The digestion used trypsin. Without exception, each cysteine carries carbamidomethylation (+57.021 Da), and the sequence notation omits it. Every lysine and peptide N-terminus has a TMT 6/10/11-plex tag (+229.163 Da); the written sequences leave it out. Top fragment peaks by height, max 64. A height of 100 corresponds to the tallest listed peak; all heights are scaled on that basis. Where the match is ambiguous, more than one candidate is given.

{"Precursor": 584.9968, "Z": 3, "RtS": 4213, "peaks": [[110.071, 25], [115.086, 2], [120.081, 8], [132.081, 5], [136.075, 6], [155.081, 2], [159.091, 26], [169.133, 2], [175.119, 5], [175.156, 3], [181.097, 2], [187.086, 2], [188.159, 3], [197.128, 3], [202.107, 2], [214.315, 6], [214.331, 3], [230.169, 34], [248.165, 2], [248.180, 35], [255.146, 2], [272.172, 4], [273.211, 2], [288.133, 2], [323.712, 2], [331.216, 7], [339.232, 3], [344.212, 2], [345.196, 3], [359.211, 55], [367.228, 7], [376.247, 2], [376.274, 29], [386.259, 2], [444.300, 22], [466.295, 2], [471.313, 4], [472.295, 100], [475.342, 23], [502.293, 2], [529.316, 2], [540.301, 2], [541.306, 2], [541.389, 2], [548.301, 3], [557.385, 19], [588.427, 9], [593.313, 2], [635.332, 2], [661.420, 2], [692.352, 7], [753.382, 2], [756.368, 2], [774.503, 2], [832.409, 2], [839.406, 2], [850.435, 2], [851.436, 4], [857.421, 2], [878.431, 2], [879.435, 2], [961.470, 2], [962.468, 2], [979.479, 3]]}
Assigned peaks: 376.274 -> y1 +K, 475.342 -> y2 +V, 588.427 -> y3 +L, 774.503 -> y4 +W, 344.212 -> b1 +N, 548.301 -> b3 +FG, 635.332 -> b4 +S, 692.352 -> b5 +G, 878.431 -> b6 +W, 979.479 -> b7 +T, 961.470 -> b7-H2O, 850.435 -> a6, 120.081 -> F immonium, 159.091 -> W immonium, 230.169 -> tag ion, 879.435 -> b6 M+1, 962.468 -> b7-H2O M+1
What it could be:
  NFGSGWTWLVK [99%]
PTMs: only the fixed ones
Elemental formula: C79[13C]8H127N17[15N]2O19
Calculated monoisotopic mass: 1751.9765 Da
Error: -4.5 ppm
Explained intensity: 30%
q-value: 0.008
Order taken from the database: F2-G3